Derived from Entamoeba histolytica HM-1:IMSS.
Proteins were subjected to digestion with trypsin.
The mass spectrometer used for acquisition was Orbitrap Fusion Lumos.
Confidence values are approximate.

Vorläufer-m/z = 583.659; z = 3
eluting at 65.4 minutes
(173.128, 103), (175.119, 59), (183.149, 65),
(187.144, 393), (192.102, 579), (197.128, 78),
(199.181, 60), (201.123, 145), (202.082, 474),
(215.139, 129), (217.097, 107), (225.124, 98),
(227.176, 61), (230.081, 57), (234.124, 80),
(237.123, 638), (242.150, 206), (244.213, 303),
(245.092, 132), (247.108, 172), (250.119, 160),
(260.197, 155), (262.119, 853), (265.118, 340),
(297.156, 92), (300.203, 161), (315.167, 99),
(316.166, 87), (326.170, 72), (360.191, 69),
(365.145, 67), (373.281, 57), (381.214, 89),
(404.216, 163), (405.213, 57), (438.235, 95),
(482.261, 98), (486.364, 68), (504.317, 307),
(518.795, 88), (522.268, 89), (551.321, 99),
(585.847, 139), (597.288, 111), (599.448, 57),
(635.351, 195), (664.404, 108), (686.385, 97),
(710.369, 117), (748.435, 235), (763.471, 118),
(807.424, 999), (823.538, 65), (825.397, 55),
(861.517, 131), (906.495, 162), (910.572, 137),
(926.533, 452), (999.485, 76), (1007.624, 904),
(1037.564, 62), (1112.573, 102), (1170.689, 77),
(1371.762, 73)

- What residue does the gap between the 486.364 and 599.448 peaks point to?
  The gap comes to 113.084. The residue that fits is leucine or isoleucine (L/I), residue mass 113.084.

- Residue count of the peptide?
  15 residues long.

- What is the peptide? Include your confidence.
  YTISNYPSSHLLILK
ID confidence: 0.99
Other possibilities: none

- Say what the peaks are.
  - y9, 1007.624
- a2, 237.123
- y3++, 187.144
- b2, 265.118
- y9++, 504.317
- int PSSHLL, 635.351
- b2-H2O, 247.108
- y2, 260.197
- y10++, 585.847
- y8, 910.572
- int ISN, 315.167
- y12++, 686.385
- int ISN-H2O, 297.156
- int PSSHL, 522.268
- y10, 1170.689
- y12, 1371.762
- b3-H2O, 360.191
- y4, 486.364
- int SNY, 365.145
- y7, 823.538
- y5, 599.448
- y3, 373.281
Probably mixed in: IQYVILGYAK/2 at m/z 584.34, with b2 242.150, y3 381.214, b3 405.213, y4 438.235, y5 551.321, y6 664.404, y7 763.471, y8 926.533